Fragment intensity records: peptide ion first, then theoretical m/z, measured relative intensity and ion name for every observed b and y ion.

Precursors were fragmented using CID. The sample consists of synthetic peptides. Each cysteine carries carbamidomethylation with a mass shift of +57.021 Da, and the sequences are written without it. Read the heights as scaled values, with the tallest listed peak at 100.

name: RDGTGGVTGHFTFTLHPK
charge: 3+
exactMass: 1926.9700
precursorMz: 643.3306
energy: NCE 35
MZ: [191.1159, 244.1166, 244.1656, 272.1353, 298.1818, 322.1616, 329.1568, 372.6854, 381.2245, 401.1961, 422.2398, 430.2045, 469.7256, 487.2259, 494.3085, 543.2598, 544.2474, 564.3035, 593.7836, 595.3562, 667.3178, 717.8417, 721.3830, 742.4246, 744.3635, 774.3837, 800.4175, 801.3849, 828.9283, 842.9131, 843.4723, 886.4418, 891.4395, 938.4438, 990.5407, 1085.5123, 1127.5996, 1184.6211, 1186.5599, 1285.6688, 1333.6284, 1434.6760, 1547.7601]
rel: [1, 31, 31, 11, 3, 3, 3, 3, 10, 9, 4, 2, 37, 8, 7, 24, 27, 24, 22, 20, 10, 17, 3, 26, 12, 25, 8, 31, 32, 58, 100, 8, 6, 7, 23, 2, 3, 1, 1, 1, 2, 1, 6]
ion: ["y3^2", "b5^2", "y2", "b2", "y5^2", "b7^2", "b3", "b8^2", "y3", "b9^2", "y7^2", "b4", "b10^2", "b5", "y4", "b11^2", "b6", "y9^2", "b12^2", "y5", "b13^2", "b14^2", "y13^2", "y6", "b8", "b15^2", "y15^2", "b9", "y16^2", "b16^2", "y7", "y17^2", "b17^2", "b10", "y8", "b11", "y9", "y10", "b12", "y11", "b13", "b14", "b15"]

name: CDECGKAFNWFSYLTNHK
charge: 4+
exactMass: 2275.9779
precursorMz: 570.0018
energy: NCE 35
MZ: [167.0923, 250.1348, 259.1414, 276.0649, 284.1717, 288.1521, 306.6768, 337.1749, 388.2085, 398.2146, 399.2014, 405.1075, 411.1495, 431.7245, 437.2156, 484.6837, 486.2385, 499.2623, 505.2587, 541.7051, 552.6158, 565.1381, 571.6230, 598.2984, 612.3464, 622.1595, 624.9665, 634.7448, 655.3198, 667.9807, 706.3231, 708.2790, 710.9647, 728.8541, 750.2545, 751.7950, 764.3726, 775.4097, 821.2916, 828.4201, 833.3267, 862.4418, 940.3925, 968.3600, 997.4140, 1001.4674, 1009.5101, 1082.4030, 1195.5895, 1268.4823, 1309.6324, 1502.5828]
rel: [1, 6, 8, 23, 11, 2, 10, 2, 29, 13, 8, 18, 6, 35, 5, 19, 11, 76, 37, 33, 76, 18, 1, 23, 77, 14, 28, 56, 30, 75, 49, 16, 9, 18, 14, 16, 15, 43, 6, 19, 6, 100, 2, 5, 1, 1, 6, 6, 1, 1, 1, 1]
ion: ["y4^3", "y4^2", "y6^3", "b2", "y2", "y7^3", "y5^2", "y8^3", "y6^2", "y3", "y9^3", "b3", "b7^2", "y7^2", "y10^3", "b8^2", "y11^3", "y4", "y8^2", "b9^2", "y13^3", "b4", "y14^3", "y9^2", "y5", "b5", "y15^3", "b10^2", "y10^2", "y16^3", "y17^3", "b11^2", "b17^3", "y11^2", "b6", "b12^2", "y12^2", "y6", "b7", "y13^2", "b13^2", "y7", "b15^2", "b8", "b16^2", "y16^2", "y8", "b9", "y9", "b10", "y10", "b12"]

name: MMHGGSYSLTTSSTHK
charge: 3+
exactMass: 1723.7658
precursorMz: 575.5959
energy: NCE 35
MZ: [193.1133, 229.0880, 236.6293, 263.0883, 280.1454, 284.1717, 301.1147, 330.6692, 381.1931, 385.2194, 400.1472, 426.1624, 437.7351, 457.1686, 472.2514, 481.2511, 482.7044, 514.1901, 533.2283, 559.2834, 562.7828, 583.7521, 601.2221, 606.2988, 627.2681, 634.8095, 660.3311, 663.3203, 721.3079, 731.8497, 761.3788, 764.2855, 789.8374, 797.3699, 851.3174, 874.4629, 961.4949, 964.4016, 1065.4492, 1124.5582, 1166.4969, 1211.5902, 1253.5289, 1268.6117, 1325.6332, 1441.6086]
rel: [1, 1, 1, 3, 3, 2, 1, 12, 32, 4, 17, 6, 10, 3, 13, 6, 39, 3, 28, 40, 5, 2, 2, 2, 1, 8, 62, 34, 1, 72, 100, 8, 9, 10, 24, 7, 3, 21, 4, 1, 1, 1, 1, 1, 1, 1]
ion: ["y3^2", "b4^2", "y4^2", "b2", "y5^2", "y2", "b6^2", "y6^2", "y7^2", "y3", "b3", "b8^2", "y8^2", "b4", "y4", "y9^2", "b9^2", "b5", "b10^2", "y5", "y10^2", "b11^2", "b6", "y11^2", "b12^2", "y12^2", "y6", "y13^2", "b14^2", "y14^2", "y7", "b7", "b15^2", "y15^2", "b8", "y8", "y9", "b9", "b10", "y10", "b11", "y11", "b12", "y12", "y13", "b14"]

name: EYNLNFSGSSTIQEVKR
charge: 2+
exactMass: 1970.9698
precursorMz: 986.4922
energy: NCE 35
MZ: [293.1132, 303.2139, 402.2823, 407.1561, 480.7773, 520.2402, 524.2933, 531.3250, 552.8040, 596.3200, 634.2831, 659.3835, 669.8542, 726.8757, 772.4676, 781.3515, 783.4177, 840.4392, 868.3835, 873.5153, 899.4363, 925.4050, 960.5472, 1012.4371, 1047.5793, 1099.4691, 1104.6007, 1191.6328, 1200.5167, 1313.6008, 1338.7012, 1441.6594, 1452.7441, 1565.8282, 1570.7020, 1669.7704, 1679.8711, 1797.8654]
rel: [2, 5, 11, 12, 1, 6, 1, 10, 1, 4, 5, 30, 3, 20, 14, 11, 22, 37, 4, 20, 1, 4, 37, 4, 21, 1, 58, 100, 1, 2, 55, 1, 42, 4, 2, 3, 1, 3]
ion: ["b2", "y2", "y3", "b3", "y8^2", "b4", "y9^2", "y4", "y10^2", "y11^2", "b5", "y5", "y12^2", "y13^2", "y6", "b6", "y14^2", "y15^2", "b7", "y7", "b16^2", "b8", "y8", "b9", "y9", "b10", "y10", "y11", "b11", "b12", "y12", "b13", "y13", "y14", "b14", "b15", "y15", "b16"]

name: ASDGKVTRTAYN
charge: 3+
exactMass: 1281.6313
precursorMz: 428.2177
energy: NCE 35
MZ: [133.0608, 159.0764, 230.1135, 274.1034, 296.1241, 330.1716, 331.1248, 363.1825, 367.1612, 408.2221, 412.7167, 458.7460, 459.2198, 468.2089, 476.7642, 494.2645, 505.2749, 558.2882, 562.7884, 575.7962, 606.3044, 624.3100, 659.3359, 725.3577, 824.4261, 987.5218]
rel: [9, 12, 1, 2, 5, 1, 1, 1, 1, 7, 4, 2, 2, 1, 1, 13, 12, 2, 79, 100, 24, 2, 1, 1, 1, 1]
ion: ["y1", "b2", "b5^2", "b3", "y2", "b7^2", "b4", "y6^2", "y3", "b8^2", "y7^2", "b9^2", "b5", "y4", "y8^2", "b10^2", "y9^2", "b6", "y10^2", "b11^2", "y11^2", "y5", "b7", "y6", "y7", "b10"]

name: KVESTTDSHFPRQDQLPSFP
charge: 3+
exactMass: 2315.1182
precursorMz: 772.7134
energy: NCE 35
MZ: [228.1707, 263.1390, 273.1501, 350.1711, 357.2133, 381.1874, 444.2453, 447.2238, 493.2329, 544.2802, 545.2930, 560.3079, 566.7671, 592.8066, 615.2935, 646.3406, 666.3408, 688.3665, 693.3441, 734.8702, 757.3734, 761.3676, 778.3862, 803.3934, 814.8868, 848.3996, 878.9161, 886.4235, 931.4520, 935.4581, 936.9474, 980.4634, 983.9845, 985.4585, 1027.5005, 1044.9847, 1087.5531, 1094.5189, 1101.0347, 1132.5270, 1184.6058, 1229.5797, 1331.6743, 1385.6808, 1468.7332, 1513.7394, 1628.7664]
rel: [1, 3, 1, 2, 3, 3, 3, 13, 5, 14, 6, 5, 10, 25, 5, 3, 11, 10, 13, 89, 45, 29, 4, 12, 22, 6, 10, 5, 7, 100, 23, 14, 8, 6, 39, 14, 5, 21, 93, 4, 5, 1, 2, 1, 1, 1, 1]
ion: ["b2", "y2", "b5^2", "y3", "b3", "b7^2", "b4", "y4", "b9^2", "y9^2", "b5", "y5", "b10^2", "y10^2", "b11^2", "b6", "y11^2", "y6", "b12^2", "y12^2", "b13^2", "b7", "y13^2", "y7", "b14^2", "b8", "b15^2", "y15^2", "y8", "b16^2", "y16^2", "y17^2", "b17^2", "b9", "b18^2", "y18^2", "y9", "y19^2", "b19^2", "b10", "y10", "b11", "y11", "b12", "y12", "b13", "b14"]

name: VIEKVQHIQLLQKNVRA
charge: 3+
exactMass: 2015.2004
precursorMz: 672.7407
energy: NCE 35
MZ: [213.1598, 230.1373, 246.1561, 285.1865, 294.1848, 342.2024, 345.2245, 349.2158, 358.2141, 414.7561, 417.7452, 459.2674, 470.2973, 471.2982, 474.2873, 535.3275, 538.3166, 569.3657, 587.3624, 591.8695, 594.8586, 651.4006, 660.3989, 697.4243, 715.4210, 715.4299, 724.4282, 773.9625, 779.4774, 828.5050, 834.4832, 836.4988, 838.0099, 886.0331, 902.5312, 941.5891, 947.5673, 959.0732, 1069.6477, 1075.6259, 1182.7317, 1188.7100, 1301.7939, 1319.7906, 1429.8525, 1447.8492]
rel: [3, 1, 1, 1, 1, 2, 2, 1, 1, 2, 3, 10, 3, 6, 3, 6, 6, 7, 13, 17, 11, 8, 13, 4, 36, 36, 19, 56, 5, 15, 10, 4, 40, 5, 100, 10, 5, 4, 9, 1, 3, 1, 1, 1, 1, 1]
ion: ["b2", "y4^2", "y2", "b5^2", "y5^2", "b3", "y3", "b6^2", "y6^2", "y7^2", "b7^2", "y4", "b4", "y8^2", "b8^2", "y9^2", "b9^2", "b5", "y5", "y10^2", "b10^2", "b11^2", "y11^2", "b6", "y6", "b12^2", "y12^2", "y13^2", "b13^2", "y7", "b7", "b14^2", "y14^2", "b15^2", "y15^2", "y8", "b8", "y16^2", "y9", "b9", "y10", "b10", "b11", "y11", "b12", "y12"]

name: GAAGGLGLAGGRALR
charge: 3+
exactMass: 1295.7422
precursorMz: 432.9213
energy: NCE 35
MZ: [129.0659, 144.6051, 175.1190, 200.1030, 257.1244, 258.1743, 286.6850, 288.2030, 314.1459, 315.1957, 350.7143, 359.2401, 407.2563, 427.2299, 469.7620, 484.2514, 492.3091, 505.2805, 515.3412, 520.8198, 549.3306, 572.3627, 584.8491, 597.3355, 620.3677, 629.3842, 668.3726, 700.4213, 725.3940]
rel: [4, 1, 1, 7, 5, 1, 2, 1, 3, 6, 5, 1, 5, 18, 1, 1, 11, 1, 1, 26, 63, 1, 100, 1, 1, 1, 2, 1, 1]
ion: ["b2", "y2^2", "y1", "b3", "b4", "y4^2", "y5^2", "y2", "b5", "y6^2", "y7^2", "y3", "y8^2", "b6", "b12^2", "b7", "y10^2", "b13^2", "y4", "y11^2", "y12^2", "y5", "y13^2", "b8", "y14^2", "y6", "b9", "y7", "b10"]

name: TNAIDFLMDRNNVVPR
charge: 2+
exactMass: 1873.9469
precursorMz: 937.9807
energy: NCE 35
MZ: [272.1717, 287.1350, 371.2401, 400.2191, 470.3085, 485.2649, 515.2460, 550.7851, 584.3515, 589.2872, 607.3271, 646.3086, 662.3144, 680.8613, 698.3944, 703.3301, 738.3748, 752.8643, 775.3985, 794.9169, 802.3985, 830.4354, 850.9249, 854.4955, 887.4568, 906.4390, 969.5225, 1021.4659, 1100.5630, 1177.5670, 1213.6470, 1291.6100, 1360.7155, 1405.6528, 1475.7423, 1504.7213, 1588.8264, 1603.7897, 1659.8635, 1700.8424]
rel: [2, 1, 2, 1, 2, 1, 1, 1, 2, 1, 1, 1, 2, 100, 6, 1, 3, 1, 2, 2, 1, 4, 1, 24, 2, 12, 1, 3, 1, 2, 1, 1, 1, 2, 1, 2, 1, 7, 1, 1]
ion: ["y2", "b3", "y3", "b4", "y4", "y8^2", "b5", "y9^2", "y5", "b10^2", "y10^2", "b11^2", "b6", "y11^2", "y6", "b12^2", "y12^2", "b13^2", "b7", "y13^2", "b14^2", "y14^2", "b15^2", "y7", "y15^2", "b8", "y8", "b9", "y9", "b10", "y10", "b11", "y11", "b12", "y12", "b13", "y13", "b14", "y14", "b15"]

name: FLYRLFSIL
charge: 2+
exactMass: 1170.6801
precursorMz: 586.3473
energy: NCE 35
MZ: [245.1860, 261.1598, 332.2180, 347.2078, 420.7420, 424.2231, 456.2711, 464.2580, 479.2864, 512.8131, 520.8000, 580.3242, 592.3705, 693.4083, 748.4716, 840.4767, 911.5349, 927.5087, 1024.6190, 1040.5928]
rel: [16, 17, 20, 1, 7, 4, 3, 27, 18, 6, 100, 10, 1, 23, 9, 89, 55, 53, 3, 48]
ion: ["y2", "b2", "y3", "b5^2", "b6^2", "b3", "y7^2", "b7^2", "y4", "y8^2", "b8^2", "b4", "y5", "b5", "y6", "b6", "y7", "b7", "y8", "b8"]

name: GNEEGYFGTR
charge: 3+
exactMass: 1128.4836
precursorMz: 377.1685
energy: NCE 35
MZ: [167.0977, 172.0717, 175.1190, 240.6319, 276.1666, 301.1143, 322.1635, 333.1881, 350.6743, 415.1956, 430.1569, 479.7169, 480.2565, 487.1783, 643.3198, 650.2416, 700.3413, 797.3101]
rel: [2, 7, 12, 49, 8, 8, 9, 97, 13, 6, 10, 9, 57, 42, 1, 100, 1, 1]
ion: ["y3^2", "b2", "y1", "y4^2", "y2", "b3", "y5^2", "y3", "y6^2", "y7^2", "b4", "y8^2", "y4", "b5", "y5", "b6", "y6", "b7"]

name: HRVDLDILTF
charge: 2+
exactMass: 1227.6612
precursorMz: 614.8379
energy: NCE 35
MZ: [267.1339, 294.1673, 311.1770, 368.6905, 380.2180, 393.2357, 425.2325, 481.7745, 493.3021, 508.2627, 532.2984, 546.3084, 608.3290, 621.3467, 721.4131, 736.3737, 836.4400, 849.4577, 935.5084, 962.5418, 1063.5895, 1091.6095]
rel: [14, 2, 1, 4, 3, 1, 12, 33, 1, 4, 100, 1, 1, 1, 2, 7, 1, 17, 2, 29, 4, 1]
ion: ["y2", "b2", "b5^2", "b6^2", "y3", "b3", "b7^2", "b8^2", "y4", "b4", "b9^2", "y9^2", "y5", "b5", "y6", "b6", "y7", "b7", "y8", "b8", "b9", "y9"]

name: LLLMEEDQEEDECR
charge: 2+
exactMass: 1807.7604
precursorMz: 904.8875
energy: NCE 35
MZ: [335.1496, 340.2595, 464.1922, 471.3000, 483.1851, 540.6985, 579.2191, 600.3425, 605.2198, 669.7411, 708.2617, 729.3851, 735.2614, 791.8034, 837.3043, 844.4121, 848.3455, 965.3629, 972.4706, 1080.3899, 1101.5133, 1209.4325, 1230.5558, 1338.4750, 1345.5828, 1469.5155, 1474.6254, 1582.5996, 1634.6560]
rel: [26, 18, 26, 7, 3, 2, 70, 19, 2, 9, 68, 22, 41, 100, 69, 31, 12, 38, 30, 90, 33, 87, 37, 87, 21, 49, 17, 15, 10]
ion: ["y2", "b3", "y3", "b4", "y7^2", "y8^2", "y4", "b5", "y9^2", "y10^2", "y5", "b6", "y11^2", "y12^2", "y6", "b7", "y13^2", "y7", "b8", "y8", "b9", "y9", "b10", "y10", "b11", "y11", "b12", "y12", "b13"]